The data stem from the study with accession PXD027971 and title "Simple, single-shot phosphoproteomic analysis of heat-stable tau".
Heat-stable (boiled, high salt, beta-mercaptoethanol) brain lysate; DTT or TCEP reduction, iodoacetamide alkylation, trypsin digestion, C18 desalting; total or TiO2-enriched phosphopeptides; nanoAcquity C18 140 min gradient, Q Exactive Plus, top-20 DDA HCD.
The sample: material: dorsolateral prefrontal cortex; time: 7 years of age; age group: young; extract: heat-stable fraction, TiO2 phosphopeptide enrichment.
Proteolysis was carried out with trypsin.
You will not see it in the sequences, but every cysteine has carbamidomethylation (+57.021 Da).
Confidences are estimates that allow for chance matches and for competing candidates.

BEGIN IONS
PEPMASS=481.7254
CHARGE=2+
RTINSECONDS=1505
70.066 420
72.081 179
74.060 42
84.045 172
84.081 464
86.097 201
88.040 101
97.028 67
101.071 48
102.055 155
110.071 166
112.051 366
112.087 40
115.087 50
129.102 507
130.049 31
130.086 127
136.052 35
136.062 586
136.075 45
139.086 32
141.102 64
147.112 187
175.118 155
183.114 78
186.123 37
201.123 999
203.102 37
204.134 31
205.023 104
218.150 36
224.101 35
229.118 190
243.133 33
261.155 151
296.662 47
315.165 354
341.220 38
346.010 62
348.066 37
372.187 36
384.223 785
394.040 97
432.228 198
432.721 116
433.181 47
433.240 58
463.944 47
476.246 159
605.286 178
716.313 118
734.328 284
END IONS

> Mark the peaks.
84.045	imm. E-H2O
84.081	imm. K-NH3
86.097	imm. L/I
88.040	a1
101.071	imm. Q
102.055	imm. E
129.102	y1-H2O
130.086	y1-NH3
147.112	y1
186.123	y2-H2O
201.123	a2
204.134	y2
229.118	b2
261.155	y3
372.187	y4-NH3
476.246	y5
605.286	y6
716.313	y7-H2O
734.328	y7

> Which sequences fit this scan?
DLEESQGGK [firm]

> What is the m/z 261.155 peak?
That peak, m/z 261.155, is y3: the last 3 residues (GGK), charge 1+.

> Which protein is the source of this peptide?
Kazrin (Kazn, Q5FWS6, Rattus norvegicus), residues 107 to 115; the same sequence is also encoded elsewhere (other genes: 3).